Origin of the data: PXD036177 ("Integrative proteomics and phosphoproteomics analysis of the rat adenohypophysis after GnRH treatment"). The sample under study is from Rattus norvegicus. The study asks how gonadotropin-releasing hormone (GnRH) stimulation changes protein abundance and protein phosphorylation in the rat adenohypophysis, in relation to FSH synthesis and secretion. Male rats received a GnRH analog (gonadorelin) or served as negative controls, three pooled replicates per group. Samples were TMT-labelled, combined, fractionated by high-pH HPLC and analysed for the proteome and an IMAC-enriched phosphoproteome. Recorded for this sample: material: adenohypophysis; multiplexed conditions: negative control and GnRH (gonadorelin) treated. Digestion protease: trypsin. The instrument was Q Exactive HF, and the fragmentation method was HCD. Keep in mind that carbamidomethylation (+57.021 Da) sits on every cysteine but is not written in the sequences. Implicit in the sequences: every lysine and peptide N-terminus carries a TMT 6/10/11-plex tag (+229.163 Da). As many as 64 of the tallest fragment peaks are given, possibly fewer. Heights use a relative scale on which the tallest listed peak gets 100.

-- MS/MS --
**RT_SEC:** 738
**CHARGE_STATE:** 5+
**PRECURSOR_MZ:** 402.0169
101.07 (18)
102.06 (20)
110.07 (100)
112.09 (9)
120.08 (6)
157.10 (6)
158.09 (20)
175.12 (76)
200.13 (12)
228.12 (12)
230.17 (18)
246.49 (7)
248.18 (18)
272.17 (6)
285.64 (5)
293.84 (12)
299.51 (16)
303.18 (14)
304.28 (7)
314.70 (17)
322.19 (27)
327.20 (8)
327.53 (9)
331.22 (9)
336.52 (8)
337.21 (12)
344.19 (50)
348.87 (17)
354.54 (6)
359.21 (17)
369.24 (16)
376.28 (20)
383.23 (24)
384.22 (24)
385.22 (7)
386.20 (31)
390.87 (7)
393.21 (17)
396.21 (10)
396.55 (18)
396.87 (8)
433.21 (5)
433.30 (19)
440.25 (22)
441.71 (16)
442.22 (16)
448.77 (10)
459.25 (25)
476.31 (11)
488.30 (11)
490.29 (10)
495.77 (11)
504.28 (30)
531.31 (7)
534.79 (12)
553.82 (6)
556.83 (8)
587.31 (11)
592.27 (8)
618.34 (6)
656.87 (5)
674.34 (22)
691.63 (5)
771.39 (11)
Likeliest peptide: RIEHNQVEPSQHFR (confident, 99%)
Formula: C84[13C]4H137N28[15N]O25 | Calculated mass: 2005.0445 Da | Mass error: +1.8 ppm | Share of listed intensity explained: 54% | Backbone bonds with an ion: 10 of 13 | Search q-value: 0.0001 | Taxon: Rattus norvegicus | Residues the ladder does not order: R1-E3, S10-Q11
Ions assigned:
  110.07 imm. H
  175.12 y1
  386.20 y6(2+)
  504.28 b6(2+)
  322.19 y2
  459.25 y3
  383.23 b4(2+)
  440.25 b5(2+)
  674.34 y5
  158.09 y1-17
  102.06 imm. E
  230.17 whole tag
  101.07 imm. Q
  314.70 b3(2+)
  442.22 y3-17
  441.71 y7-18(2+)
  293.84 b5(3+)
  495.77 b6-17(2+)
  771.39 y6
  112.09 imm. R-17
  336.52 b6(3+)
  120.08 imm. F
  553.82 b7(2+)
  618.34 b8(2+)
  285.64 y4-17(2+)